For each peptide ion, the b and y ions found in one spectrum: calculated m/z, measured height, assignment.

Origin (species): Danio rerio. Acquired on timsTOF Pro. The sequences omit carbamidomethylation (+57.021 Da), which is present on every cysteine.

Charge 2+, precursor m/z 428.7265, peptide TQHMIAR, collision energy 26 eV
230.114 ... 9.3 "b2"
246.156 ... 6.0 "y2"
359.240 ... 11.2 "y3"
367.172 ... 15.1 "b3"
490.281 ... 77.4 "y4"
498.213 ... 8.7 "b4"
611.297 ... 12.5 "b5"
627.340 ... 100.0 "y5"
682.334 ... 7.0 "b6"
755.398 ... 3.7 "y6"

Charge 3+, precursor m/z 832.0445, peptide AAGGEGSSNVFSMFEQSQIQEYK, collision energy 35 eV
310.176 ... 41.1 "y2"
386.167 ... 80.7 "b5"
439.219 ... 32.3 "y3"
443.188 ... 22.6 "b6"
448.230 ... 33.1 "y7^2"
512.259 ... 37.9 "y8^2"
530.221 ... 31.4 "b7"
567.277 ... 89.5 "y4"
576.780 ... 35.5 "y9^2"
617.253 ... 17.7 "b8"
650.314 ... 25.8 "y10^2"
680.361 ... 62.9 "y5"
715.835 ... 37.1 "y11^2"
731.295 ... 59.7 "b9"
759.351 ... 44.4 "y12^2"
808.420 ... 53.2 "y6"
830.364 ... 100.0 "b10"
832.885 ... 44.4 "y13^2"
895.452 ... 91.9 "y7"
977.432 ... 54.1 "b11"
982.957 ... 37.1 "y16^2"
1023.511 ... 43.6 "y8"
1026.473 ... 31.4 "y17^2"
1054.983 ... 10.5 "y18^2"
1064.464 ... 50.0 "b12"
1119.505 ... 8.1 "y19^2"
1152.553 ... 36.3 "y9"
1195.505 ... 22.6 "b13"
1299.622 ... 8.9 "y10"
1342.573 ... 8.9 "b14"
1471.616 ... 16.9 "b15"
1517.694 ... 8.1 "y12"

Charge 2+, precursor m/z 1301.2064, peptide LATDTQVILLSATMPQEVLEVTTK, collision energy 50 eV
349.208 ... 20.0 "y3"
448.277 ... 100.0 "y4"
502.251 ... 22.0 "b5"
577.319 ... 82.0 "y5"
630.309 ... 42.0 "b6"
690.403 ... 70.0 "y6"
729.378 ... 78.0 "b7"
842.462 ... 42.0 "b8"
955.546 ... 100.0 "b9"
1068.630 ... 46.0 "b10"
1143.626 ... 20.0 "y10"
1375.714 ... 38.0 "y12"
1533.783 ... 22.0 "y14"

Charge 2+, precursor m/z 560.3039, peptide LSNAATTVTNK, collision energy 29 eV
362.203 ... 97.3 "y3"
386.203 ... 36.0 "b4"
457.241 ... 68.0 "b5"
461.272 ... 46.7 "y4"
562.320 ... 29.3 "y5"
659.336 ... 16.0 "b7"
663.367 ... 100.0 "y6"
734.404 ... 45.3 "y7"
805.441 ... 44.0 "y8"
919.484 ... 12.0 "y9"
973.495 ... 16.0 "b10"
1006.516 ... 12.0 "y10"

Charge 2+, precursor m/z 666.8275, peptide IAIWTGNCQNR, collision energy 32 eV
289.162 ... 21.6 "y2"
298.213 ... 48.9 "b3"
417.220 ... 46.6 "y3"
484.292 ... 100.0 "b4"
577.251 ... 50.0 "y4"
642.361 ... 29.5 "b6"
691.294 ... 69.3 "y5"
748.315 ... 77.3 "y6"
756.404 ... 28.4 "b7"
849.363 ... 85.2 "y7"
916.435 ... 25.0 "b8"
1035.443 ... 26.1 "y8"
1044.493 ... 23.9 "b9"
1148.527 ... 39.8 "y9"
1219.564 ... 37.5 "y10"

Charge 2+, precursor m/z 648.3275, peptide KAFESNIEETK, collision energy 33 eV
248.160 ... 59.4 "y2"
347.208 ... 100.0 "b3"
377.203 ... 41.3 "y3"
476.250 ... 67.4 "b4"
506.246 ... 98.5 "y4"
563.282 ... 9.4 "b5"
619.330 ... 32.6 "y5"
677.325 ... 43.5 "b6"
733.373 ... 57.2 "y6"
790.409 ... 68.1 "b7"
820.405 ... 59.4 "y7"
919.452 ... 42.7 "b8"
949.447 ... 29.7 "y8"
1048.495 ... 54.3 "b9"
1096.516 ... 42.7 "y9"
1149.542 ... 8.0 "b10"
1167.553 ... 30.4 "y10"

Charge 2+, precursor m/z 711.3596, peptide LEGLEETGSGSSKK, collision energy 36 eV
243.134 ... 23.9 "b2"
275.208 ... 23.9 "y2"
300.155 ... 38.4 "b3"
362.240 ... 24.5 "y3"
413.239 ... 30.8 "b4"
449.272 ... 16.4 "y4"
506.293 ... 15.7 "y5"
542.282 ... 13.2 "b5"
593.325 ... 35.8 "y6"
650.347 ... 62.3 "y7"
671.325 ... 13.2 "b6"
751.394 ... 100.0 "y8"
772.372 ... 22.0 "b7"
880.437 ... 23.3 "y9"
916.426 ... 6.3 "b9"
1009.480 ... 36.5 "y10"
1122.564 ... 6.9 "y11"
1179.585 ... 12.6 "y12"
1275.606 ... 15.7 "b13"
1308.628 ... 6.9 "y13"